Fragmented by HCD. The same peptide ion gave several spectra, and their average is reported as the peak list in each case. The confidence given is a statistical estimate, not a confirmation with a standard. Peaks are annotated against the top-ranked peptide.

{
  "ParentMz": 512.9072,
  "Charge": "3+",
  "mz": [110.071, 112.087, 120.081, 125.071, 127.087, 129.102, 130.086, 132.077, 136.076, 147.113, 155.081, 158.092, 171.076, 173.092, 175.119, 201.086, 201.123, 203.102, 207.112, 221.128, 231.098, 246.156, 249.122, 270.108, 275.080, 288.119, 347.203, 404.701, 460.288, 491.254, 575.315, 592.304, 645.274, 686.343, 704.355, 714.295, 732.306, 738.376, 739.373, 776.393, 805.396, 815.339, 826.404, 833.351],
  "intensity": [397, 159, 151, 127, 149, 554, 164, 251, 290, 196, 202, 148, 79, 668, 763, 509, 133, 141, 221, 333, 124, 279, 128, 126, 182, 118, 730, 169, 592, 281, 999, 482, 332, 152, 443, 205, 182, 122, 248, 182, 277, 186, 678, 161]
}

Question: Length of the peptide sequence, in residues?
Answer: The peptide has 14 residues.

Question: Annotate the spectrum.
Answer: 112.087 immonium R-NH3 | 155.081 internal TA-H2O | 158.092 y1-NH3+ | 173.092 internal TA | 175.119 y1+ | 203.102 internal TE-CO | 231.098 internal TE | 246.156 y2+ | 347.203 y3+ | 460.288 y4+ | 575.315 y5+ | 645.274 b6+ | 686.343 y6-H2O+ | 704.355 y6+ | 714.295 b7-H2O+ | 732.306 b7+ | 805.396 y7+ | 815.339 b8-H2O+ | 833.351 b8+

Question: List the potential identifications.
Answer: MERGNGSTEDLTAR
Est. probability: 0.99

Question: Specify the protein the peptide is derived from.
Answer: Transcription termination factor Rho (rho, P0AG30), residues 147 to 160.

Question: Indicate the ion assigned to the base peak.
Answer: The signal at m/z 575.315 corresponds to y5+, namely the last 5 residues (DLTAR), charge 1+.

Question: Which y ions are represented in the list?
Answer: y1, y2, y3, y4, y5, y6 and y7.

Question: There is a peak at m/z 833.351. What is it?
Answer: mz=833.351; ion=b8+; description=the first 8 residues (MERGNGST), charge 1+